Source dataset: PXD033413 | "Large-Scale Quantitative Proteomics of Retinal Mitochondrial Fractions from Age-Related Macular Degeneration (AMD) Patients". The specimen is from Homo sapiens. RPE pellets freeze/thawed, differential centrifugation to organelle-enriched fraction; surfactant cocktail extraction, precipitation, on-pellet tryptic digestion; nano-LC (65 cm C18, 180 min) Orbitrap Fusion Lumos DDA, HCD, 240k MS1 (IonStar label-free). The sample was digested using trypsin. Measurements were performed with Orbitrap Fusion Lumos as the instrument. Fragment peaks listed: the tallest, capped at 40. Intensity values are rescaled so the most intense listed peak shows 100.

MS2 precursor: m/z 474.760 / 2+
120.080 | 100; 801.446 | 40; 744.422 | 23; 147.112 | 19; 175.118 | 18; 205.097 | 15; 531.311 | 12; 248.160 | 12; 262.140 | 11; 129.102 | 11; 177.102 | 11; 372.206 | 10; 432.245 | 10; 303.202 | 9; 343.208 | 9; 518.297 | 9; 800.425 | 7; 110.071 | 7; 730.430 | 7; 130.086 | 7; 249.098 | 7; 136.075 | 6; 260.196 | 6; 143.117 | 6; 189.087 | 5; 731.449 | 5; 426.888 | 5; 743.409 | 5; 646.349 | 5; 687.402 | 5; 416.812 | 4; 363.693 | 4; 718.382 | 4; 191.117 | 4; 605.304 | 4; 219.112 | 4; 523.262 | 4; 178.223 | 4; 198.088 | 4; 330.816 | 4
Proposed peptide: FGGGVVEGVK (confidence 99%)
Mods: none
Chemical formula: C43H69N11O13
Theoretical neutral mass: 947.5076 Da
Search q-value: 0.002
Protein match: Transmembrane and coiled-coil domains protein 2 (TMCC2, O75069)
Residues: 398-407
Species: Homo sapiens
Observed mass: 947.505 Da
Termini: one end was not made by the enzyme
Fragment ions:
120.080 | 100 (imm. F); 801.446 | 40 (y9); 744.422 | 23 (y8); 147.112 | 19 (y1); 175.118 | 18 (unknown); 205.097 | 15 (b2); 531.311 | 12 (y5); 248.160 | 12 (unknown); 262.140 | 11 (unknown); 129.102 | 11 (y1-18); 177.102 | 11 (a2); 372.206 | 10 (unknown); 432.245 | 10 (y4); 303.202 | 9 (y3); 343.208 | 9 (unknown); 518.297 | 9 (unknown); 800.425 | 7 (unknown); 110.071 | 7 (unknown); 730.430 | 7 (unknown); 130.086 | 7 (y1-17); 249.098 | 7 (unknown); 136.075 | 6 (unknown); 260.196 | 6 (unknown); 143.117 | 6 (unknown); 189.087 | 5 (unknown); 731.449 | 5 (unknown); 426.888 | 5 (unknown); 743.409 | 5 (unknown); 646.349 | 5 (unknown); 687.402 | 5 (y7); 416.812 | 4 (unknown); 363.693 | 4 (unknown); 718.382 | 4 (unknown); 191.117 | 4 (unknown); 605.304 | 4 (unknown); 219.112 | 4 (unknown); 523.262 | 4 (unknown); 178.223 | 4 (unknown); 198.088 | 4 (unknown); 330.816 | 4 (unknown)